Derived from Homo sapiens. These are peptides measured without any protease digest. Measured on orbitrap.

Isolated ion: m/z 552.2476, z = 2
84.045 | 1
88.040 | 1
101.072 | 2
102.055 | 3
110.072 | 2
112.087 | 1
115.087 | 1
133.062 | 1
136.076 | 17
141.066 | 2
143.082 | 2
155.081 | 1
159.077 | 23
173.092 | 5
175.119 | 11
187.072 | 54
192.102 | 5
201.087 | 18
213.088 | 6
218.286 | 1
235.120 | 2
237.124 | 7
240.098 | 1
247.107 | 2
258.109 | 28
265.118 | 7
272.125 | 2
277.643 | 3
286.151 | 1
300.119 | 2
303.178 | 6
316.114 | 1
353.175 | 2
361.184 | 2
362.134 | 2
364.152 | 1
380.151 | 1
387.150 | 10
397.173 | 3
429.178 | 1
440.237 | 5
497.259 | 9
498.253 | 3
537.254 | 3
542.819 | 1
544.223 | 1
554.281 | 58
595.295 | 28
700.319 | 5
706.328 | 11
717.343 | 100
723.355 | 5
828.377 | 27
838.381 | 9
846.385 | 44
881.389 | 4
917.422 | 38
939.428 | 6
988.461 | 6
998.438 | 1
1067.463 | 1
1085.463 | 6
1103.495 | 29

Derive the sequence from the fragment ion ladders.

Precursor m/z = 552.2476, charge = 2+, neutral mass = 1102.481 Da.

y ladder as read from the C-terminus, with water plus a proton (19.018) as the base:
y1 175.119: +156.101 = R
y2 303.178: +128.059 = Q
y3 440.237: +137.059 = H
y4 497.259: +57.022 = G
y5 554.281: +57.022 = G
y6 717.343: +163.062 = Y
y7 846.385: +129.042 = E
y8 917.422: +71.037 = A
y9 988.461: +71.039 = A
Gap from the last y ion to MH+: 115.03 = D

b series from the N-terminal end, starting value H+ (1.007):
b ion 187.072: +186.065 = a gap that fits W, or A + D, or E + G (order open)
b ion 258.109: +71.037 = A
b ion 387.150: +129.041 = E

Answer: the peptide is DAAEYGGHQR, with calculated mass 1102.479 Da.

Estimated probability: 99%
What each peak is: 717.343 -> y6; 554.281 -> y5; 187.072 -> b2; 846.385 -> y7; 917.422 -> y8; 1103.495 -> precursor; 258.109 -> b3; 828.377 -> y7-18; 159.077 -> a2; 201.087 -> int. AE; 136.076 -> imm(Y); 175.119 -> y1; 387.150 -> b4; 497.259 -> y4; 303.178 -> y2; 988.461 -> y9; 173.092 -> int. AE-28; 700.319 -> y6-17; 440.237 -> y3; 537.254 -> y5-17; 277.643 -> y5^2; 102.055 -> imm(E); 143.082 -> int. AA; 272.125 -> int. AAE; 101.072 -> imm(Q); 110.072 -> imm(H); 88.040 -> a1; 286.151 -> y2-17; 112.087 -> imm(R-17); 84.045 -> imm(E-18); 240.098 -> b3-18; 364.152 -> int. AEY; 115.087 -> int. AA-28